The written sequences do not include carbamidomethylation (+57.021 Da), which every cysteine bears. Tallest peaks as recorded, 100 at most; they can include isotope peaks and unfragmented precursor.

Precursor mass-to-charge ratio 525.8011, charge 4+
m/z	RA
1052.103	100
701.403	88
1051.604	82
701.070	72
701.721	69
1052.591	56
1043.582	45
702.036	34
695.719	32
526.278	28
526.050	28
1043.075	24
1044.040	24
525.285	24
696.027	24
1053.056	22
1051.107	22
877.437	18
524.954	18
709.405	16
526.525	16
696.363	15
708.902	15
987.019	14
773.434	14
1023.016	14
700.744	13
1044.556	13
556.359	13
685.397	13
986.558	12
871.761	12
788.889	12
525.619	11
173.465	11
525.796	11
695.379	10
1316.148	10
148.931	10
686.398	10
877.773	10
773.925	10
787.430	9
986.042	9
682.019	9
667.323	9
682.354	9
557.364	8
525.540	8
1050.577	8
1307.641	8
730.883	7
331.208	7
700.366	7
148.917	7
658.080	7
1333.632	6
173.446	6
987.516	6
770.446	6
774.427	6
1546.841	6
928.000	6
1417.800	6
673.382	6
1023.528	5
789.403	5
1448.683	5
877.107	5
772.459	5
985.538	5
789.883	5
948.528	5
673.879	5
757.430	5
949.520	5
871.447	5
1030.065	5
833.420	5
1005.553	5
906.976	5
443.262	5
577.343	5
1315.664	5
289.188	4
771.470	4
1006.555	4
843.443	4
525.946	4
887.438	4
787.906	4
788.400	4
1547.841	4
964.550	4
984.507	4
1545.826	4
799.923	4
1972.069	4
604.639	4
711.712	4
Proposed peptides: {"TGLGPLPGTHGVLQAEIPSKK": "90%"}
PTMs: none
Monoisotopic mass: 2099.1739 Da
Error: +0.7 ppm
Cleavages seen: 8 of 20
Precursor neutral mass: 2099.175 Da
Order taken from the database: T1-L3, G4-P5, L6-H10, V12-Q14, I17-K20
Assigned peaks: [(289.188, "c3"), (443.262, "c5"), (556.359, "z5"), (557.364, "z5+H"), (577.343, "z11 2+"), (673.382, "c14 2+"), (673.879, "c14 2+ isotope"), (708.902, "c15 2+"), (709.405, "c15 2+ isotope"), (772.459, "y7"), (773.434, "c16 2+"), (948.528, "c10"), (986.042, "c20 2+"), (1005.553, "c11"), (1006.555, "c11 isotope"), (1545.826, "c16"), (1546.841, "c16 isotope"), (1547.841, "c16 2nd isotope")]

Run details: Derived from Mus musculus. Digestion enzyme: trypsin. The spectra come from LTQ Orbitrap Elite, and fragmentation was by ETD.